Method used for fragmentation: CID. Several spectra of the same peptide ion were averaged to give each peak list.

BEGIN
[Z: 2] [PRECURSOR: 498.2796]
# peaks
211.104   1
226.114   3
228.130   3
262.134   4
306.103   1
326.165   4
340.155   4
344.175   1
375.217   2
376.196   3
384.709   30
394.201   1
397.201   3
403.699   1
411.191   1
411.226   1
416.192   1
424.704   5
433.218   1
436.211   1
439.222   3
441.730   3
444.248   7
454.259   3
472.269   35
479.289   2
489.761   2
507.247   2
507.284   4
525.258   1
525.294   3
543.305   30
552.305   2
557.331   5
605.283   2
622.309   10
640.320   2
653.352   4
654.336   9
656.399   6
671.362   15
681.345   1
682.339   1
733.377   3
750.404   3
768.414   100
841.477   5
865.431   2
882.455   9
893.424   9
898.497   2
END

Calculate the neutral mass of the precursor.
Multiplying (m/z − 1.00728) by 2 gives a neutral mass of 994.545 Da.

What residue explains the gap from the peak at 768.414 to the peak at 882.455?
Here the gap is 114.041, a match for asparagine (N) with its residue mass of 114.043.

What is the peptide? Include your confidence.
- INPQAPLDK | 0.99

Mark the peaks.
211.104 = b2-NH3; 226.114 = internal PQ; 228.130 = b2; 262.134 = y2; 326.165 = internal PLD; 340.155 = internal NPQ; 375.217 = y3; 376.196 = y7-NH3(2+); 384.709 = y7(2+); 394.201 = internal PQAP; 397.201 = internal APLD; 411.191 = internal NPQA; 433.218 = y8-NH3(2+); 436.211 = b4-NH3; 441.730 = y8(2+); 454.259 = y4-H2O; 472.269 = y4; 489.761 = precursor-NH3(2+); 507.247 = b5-NH3; 507.284 = internal PQAPL; 525.294 = y5-H2O; 543.305 = y5; 622.309 = internal PQAPLD; 653.352 = y6-H2O; 654.336 = y6-NH3; 671.362 = y6; 750.404 = y7-H2O; 768.414 = y7; 865.431 = y8-NH3; 882.455 = y8

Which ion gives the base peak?
m/z 768.414 represents y7, namely the last 7 residues (PQAPLDK), charge 1+.

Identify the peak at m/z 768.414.
m/z: 768.414 | Ion: y7 | Description: the last 7 residues (PQAPLDK), charge 1+